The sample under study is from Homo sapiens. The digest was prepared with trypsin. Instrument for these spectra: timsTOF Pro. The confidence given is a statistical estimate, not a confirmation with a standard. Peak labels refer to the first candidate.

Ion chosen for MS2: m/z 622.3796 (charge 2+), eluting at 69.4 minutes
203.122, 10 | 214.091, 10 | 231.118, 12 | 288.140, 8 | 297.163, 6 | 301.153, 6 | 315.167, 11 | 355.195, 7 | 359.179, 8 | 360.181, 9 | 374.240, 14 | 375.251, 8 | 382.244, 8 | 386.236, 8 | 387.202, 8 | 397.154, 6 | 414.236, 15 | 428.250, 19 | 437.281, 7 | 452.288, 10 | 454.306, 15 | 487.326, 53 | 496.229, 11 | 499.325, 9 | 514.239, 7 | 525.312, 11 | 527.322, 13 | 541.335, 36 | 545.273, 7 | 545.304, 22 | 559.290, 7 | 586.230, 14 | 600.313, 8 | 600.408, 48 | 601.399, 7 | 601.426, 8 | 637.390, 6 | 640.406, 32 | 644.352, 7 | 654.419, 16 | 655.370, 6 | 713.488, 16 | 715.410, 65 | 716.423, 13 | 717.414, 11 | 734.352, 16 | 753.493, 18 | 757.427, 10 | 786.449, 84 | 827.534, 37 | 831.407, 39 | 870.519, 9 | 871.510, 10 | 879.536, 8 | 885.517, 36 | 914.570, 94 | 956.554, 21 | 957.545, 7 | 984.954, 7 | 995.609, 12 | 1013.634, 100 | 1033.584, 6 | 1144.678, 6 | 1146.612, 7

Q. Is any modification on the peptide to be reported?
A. Nope.

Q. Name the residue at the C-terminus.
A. Lysine (K)

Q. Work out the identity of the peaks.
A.
374.240,y3
487.326,y4
600.408,y5
713.488,y6
827.534,y7
914.570,y8
1013.634,y9
1144.678,y10
231.118,b2
644.352,b6
757.427,b7
870.519,b8
995.609,y9-H2O
514.239,b5-NH3
203.122,a2
301.153,internal VSN
315.167,internal SNI
414.236,internal VSNI
428.250,internal SNIL
454.306,internal NILL

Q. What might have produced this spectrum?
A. VMVSNILLINK (prob. 99%)

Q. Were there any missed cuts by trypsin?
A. No site was missed.